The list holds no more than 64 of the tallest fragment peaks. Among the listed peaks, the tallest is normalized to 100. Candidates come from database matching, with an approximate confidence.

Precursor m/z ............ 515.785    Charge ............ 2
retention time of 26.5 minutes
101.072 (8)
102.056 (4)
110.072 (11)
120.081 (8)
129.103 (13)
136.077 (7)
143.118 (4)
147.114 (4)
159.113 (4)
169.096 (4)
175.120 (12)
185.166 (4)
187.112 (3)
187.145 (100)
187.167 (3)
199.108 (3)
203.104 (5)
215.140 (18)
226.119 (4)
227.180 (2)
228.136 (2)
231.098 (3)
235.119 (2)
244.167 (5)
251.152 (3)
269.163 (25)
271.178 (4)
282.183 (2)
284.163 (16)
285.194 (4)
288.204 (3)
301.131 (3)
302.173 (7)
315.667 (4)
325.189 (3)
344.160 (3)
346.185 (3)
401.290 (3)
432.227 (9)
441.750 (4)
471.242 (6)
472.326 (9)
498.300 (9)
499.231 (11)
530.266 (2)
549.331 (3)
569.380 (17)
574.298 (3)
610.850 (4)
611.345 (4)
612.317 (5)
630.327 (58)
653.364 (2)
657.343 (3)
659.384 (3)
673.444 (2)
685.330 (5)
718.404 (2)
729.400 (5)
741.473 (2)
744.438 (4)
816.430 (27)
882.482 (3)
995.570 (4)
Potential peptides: {"TISVPTYHL": "confident, 99%"}
Mods: none
Chemical formula: C48H75N11O14
Monoisotopic mass: 1029.5495 Da
Bond coverage: 6 of 8
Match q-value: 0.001
From protein: N-acetylmuramoyl-L-alanine amidase LytC (DEACI_1688, A0A8S0X7F6)
Protein positions: 838-846
Precursor neutral mass: 1029.555 Da
Peptide ends: one end was not made by the enzyme
Interpreted peaks: 110.072 immonium H, 136.077 immonium Y, 187.145 a2+, 199.108 internal-PT, 215.140 b2+, 251.152 y2-H2O+, 269.163 y2+, 284.163 b3-H2O+, 301.131 internal-YH, 302.173 b3+, 315.667 y5++, 432.227 y3+, 498.300 b5+, 499.231 internal-PTYH, 612.317 y5-H2O+, 630.327 y5+, 729.400 y6+, 816.430 y7+

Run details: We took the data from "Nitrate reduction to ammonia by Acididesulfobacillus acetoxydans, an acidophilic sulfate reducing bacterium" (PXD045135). This one is from Acididesulfobacillus acetoxydans. Enzymatic digestion was performed using trypsin. Measured on Orbitrap Exploris 480 (HCD).